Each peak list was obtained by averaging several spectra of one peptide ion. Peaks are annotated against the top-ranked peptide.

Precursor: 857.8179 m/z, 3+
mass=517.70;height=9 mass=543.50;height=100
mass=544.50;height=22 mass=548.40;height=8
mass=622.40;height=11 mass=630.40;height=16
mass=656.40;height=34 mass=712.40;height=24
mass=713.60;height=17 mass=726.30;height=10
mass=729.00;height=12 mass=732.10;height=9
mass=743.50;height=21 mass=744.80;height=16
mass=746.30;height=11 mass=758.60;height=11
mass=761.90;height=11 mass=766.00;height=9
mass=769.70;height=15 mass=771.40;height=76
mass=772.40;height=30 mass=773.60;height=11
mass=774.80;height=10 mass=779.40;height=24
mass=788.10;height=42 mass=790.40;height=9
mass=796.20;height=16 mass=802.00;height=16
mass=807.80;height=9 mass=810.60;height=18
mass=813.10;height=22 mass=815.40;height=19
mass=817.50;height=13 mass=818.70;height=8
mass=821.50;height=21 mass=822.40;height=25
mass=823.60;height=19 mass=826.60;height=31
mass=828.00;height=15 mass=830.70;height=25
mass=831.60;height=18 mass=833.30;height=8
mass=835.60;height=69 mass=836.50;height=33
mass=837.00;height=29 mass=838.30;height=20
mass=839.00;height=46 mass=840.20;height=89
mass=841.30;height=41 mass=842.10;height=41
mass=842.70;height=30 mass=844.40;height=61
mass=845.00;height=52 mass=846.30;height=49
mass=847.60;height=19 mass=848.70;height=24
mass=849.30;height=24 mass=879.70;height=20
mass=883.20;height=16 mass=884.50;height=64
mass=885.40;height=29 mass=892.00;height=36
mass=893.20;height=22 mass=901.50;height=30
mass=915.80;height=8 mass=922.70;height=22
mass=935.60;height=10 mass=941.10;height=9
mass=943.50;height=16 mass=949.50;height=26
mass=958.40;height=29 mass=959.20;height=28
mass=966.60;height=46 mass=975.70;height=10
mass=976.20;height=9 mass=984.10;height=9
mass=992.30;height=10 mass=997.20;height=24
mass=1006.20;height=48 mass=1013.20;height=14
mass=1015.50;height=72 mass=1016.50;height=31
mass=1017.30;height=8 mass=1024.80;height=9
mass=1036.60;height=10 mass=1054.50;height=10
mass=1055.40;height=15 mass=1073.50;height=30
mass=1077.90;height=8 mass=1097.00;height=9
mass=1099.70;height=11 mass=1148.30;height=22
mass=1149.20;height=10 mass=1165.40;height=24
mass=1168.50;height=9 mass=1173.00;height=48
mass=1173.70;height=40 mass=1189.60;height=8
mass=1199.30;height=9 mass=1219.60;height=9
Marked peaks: 543.50 y5, 544.50 y5 M+1, 656.40 y6, 712.40 y13²⁺, 761.90 y14²⁺, 771.40 y7, 772.40 y7 M+1, 788.10 b15²⁺, 815.40 b8, 830.70 y15²⁺, 844.40 b16²⁺, 884.50 y8, 885.40 y8 M+1, 922.70 y17²⁺, 1015.50 y19²⁺ or b19²⁺, 1073.50 y20²⁺, 1173.00 y22²⁺, 1199.30 b23²⁺
Call: LISLDVSSPHVPDLTLIDLPGITR [99%]
Stretches of unproven order: S3-L4, D5-S7, P12-T15, P20-T23

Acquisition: The sample was taken from Rattus norvegicus. Fragmentation mode: CID. Fragment tolerance: 0.5 m/z.